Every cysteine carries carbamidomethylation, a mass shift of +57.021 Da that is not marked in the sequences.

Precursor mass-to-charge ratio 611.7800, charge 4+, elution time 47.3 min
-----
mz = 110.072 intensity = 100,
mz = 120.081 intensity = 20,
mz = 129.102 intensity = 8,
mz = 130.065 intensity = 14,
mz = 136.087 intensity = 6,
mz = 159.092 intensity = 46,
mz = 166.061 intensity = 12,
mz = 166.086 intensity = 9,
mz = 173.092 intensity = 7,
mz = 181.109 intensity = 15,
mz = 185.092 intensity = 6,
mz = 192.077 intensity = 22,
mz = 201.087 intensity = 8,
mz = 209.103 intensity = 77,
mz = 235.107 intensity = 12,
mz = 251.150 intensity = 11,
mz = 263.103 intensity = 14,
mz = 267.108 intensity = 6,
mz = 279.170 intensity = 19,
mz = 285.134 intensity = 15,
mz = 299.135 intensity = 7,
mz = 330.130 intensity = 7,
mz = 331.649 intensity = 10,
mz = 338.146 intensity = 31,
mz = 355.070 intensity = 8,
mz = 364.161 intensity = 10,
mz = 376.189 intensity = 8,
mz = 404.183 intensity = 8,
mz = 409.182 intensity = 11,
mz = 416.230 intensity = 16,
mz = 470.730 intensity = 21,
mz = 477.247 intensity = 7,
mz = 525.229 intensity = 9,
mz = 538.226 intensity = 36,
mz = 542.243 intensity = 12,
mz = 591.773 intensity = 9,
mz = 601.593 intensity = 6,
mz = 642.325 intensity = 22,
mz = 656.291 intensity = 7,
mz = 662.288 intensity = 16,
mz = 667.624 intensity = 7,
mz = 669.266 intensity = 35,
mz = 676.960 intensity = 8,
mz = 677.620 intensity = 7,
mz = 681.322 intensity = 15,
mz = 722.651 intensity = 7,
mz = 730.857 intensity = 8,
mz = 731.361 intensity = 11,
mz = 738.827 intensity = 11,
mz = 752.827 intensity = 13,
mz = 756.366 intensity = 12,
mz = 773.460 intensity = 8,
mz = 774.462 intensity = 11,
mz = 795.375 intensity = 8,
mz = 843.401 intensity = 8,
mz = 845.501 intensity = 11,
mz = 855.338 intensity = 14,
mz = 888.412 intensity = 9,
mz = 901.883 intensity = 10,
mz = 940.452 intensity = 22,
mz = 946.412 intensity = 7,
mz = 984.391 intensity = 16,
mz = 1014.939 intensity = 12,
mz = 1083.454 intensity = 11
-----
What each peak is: y1 166.086 | y2 279.170 | y3 416.230 | y5 642.325 | y6 756.366 | y7 843.401 | y8 940.452 | y8^2+ 470.730 | y11^2+ 681.322 | y12^2+ 730.857 | y13^2+ 795.375 | y14^2+ 888.412 | b2 209.103 | b3 338.146 | b4 409.182 | b5 538.226 | b6 669.266 | b7 855.338 | b8 984.391 | b9 1083.454 | b12^2+ 752.827 | b15^2+ 901.883 | b15^3+ 601.593 | b17^2+ 1014.939 | b17^3+ 676.960 | b18^3+ 722.651 | a2 181.109 | EA-CO internal 173.092 | PS internal 185.092 | EA internal 201.087 | HL internal 251.150 | HE internal 267.108 | HF internal 285.134 | PSN internal 299.135 | EAE internal 330.130 | PEH internal 364.161 | PEHL internal 477.247 | PSNPE internal 525.229 | PSNPEH internal 662.288 | imm(H) 110.072 | imm(F) 120.081 | imm(W) 159.092 | y12^2+ 13C 731.361
Top hit: AHEAEMWEVHFHPSNPEHLF (99%)
Modified residues: none
Chemical formula: C112H150N30O31S
Monoisotopic mass: 2443.0804 Da
Precursor error: +4.3 ppm
From protein: Nucleoporin Nup43 (NUP43, Q8NFH3)
Position in protein: 259-278
Species: Homo sapiens

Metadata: Taxon: Homo sapiens. Fragmented by HCD.